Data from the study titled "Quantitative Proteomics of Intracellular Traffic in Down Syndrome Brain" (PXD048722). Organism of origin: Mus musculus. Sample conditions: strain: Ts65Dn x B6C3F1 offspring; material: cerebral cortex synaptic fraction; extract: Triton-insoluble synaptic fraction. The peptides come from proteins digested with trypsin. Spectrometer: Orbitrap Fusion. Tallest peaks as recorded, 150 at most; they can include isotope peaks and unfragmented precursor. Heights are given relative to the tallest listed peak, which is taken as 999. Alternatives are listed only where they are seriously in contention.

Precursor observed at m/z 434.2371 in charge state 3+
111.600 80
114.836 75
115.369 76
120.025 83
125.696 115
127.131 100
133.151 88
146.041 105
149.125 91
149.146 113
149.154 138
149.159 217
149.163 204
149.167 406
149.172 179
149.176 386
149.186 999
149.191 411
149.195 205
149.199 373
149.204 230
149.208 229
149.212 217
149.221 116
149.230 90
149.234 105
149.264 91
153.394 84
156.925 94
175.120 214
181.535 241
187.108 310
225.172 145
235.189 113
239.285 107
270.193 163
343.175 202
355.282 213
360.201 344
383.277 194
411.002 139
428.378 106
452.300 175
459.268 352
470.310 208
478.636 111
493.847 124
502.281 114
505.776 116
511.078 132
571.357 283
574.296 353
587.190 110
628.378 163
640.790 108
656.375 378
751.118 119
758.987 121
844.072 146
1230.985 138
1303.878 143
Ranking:
1) RLLSEGADVNAR (confidence 99%)
Modified residues: none; Intensity explained: 27%; Cleavages seen: 8 of 11; Protein: Mitochondrial disaggregase (Clpb, Q60649); Order taken from the database: R1-L2, E5-G6, N10-A11
What each peak is:
* 127.13 = tag reporter
* 133.15 = tag reporter
* 175.12 = y1
* 270.19 = b2
* 343.18 = y3-NH3
* 355.28 = a3
* 360.20 = y3
* 383.28 = b3
* 452.30 = b4-H2O
* 459.27 = y4
* 470.31 = b4
* 574.30 = y5
* 628.38 = a6
* 656.38 = b6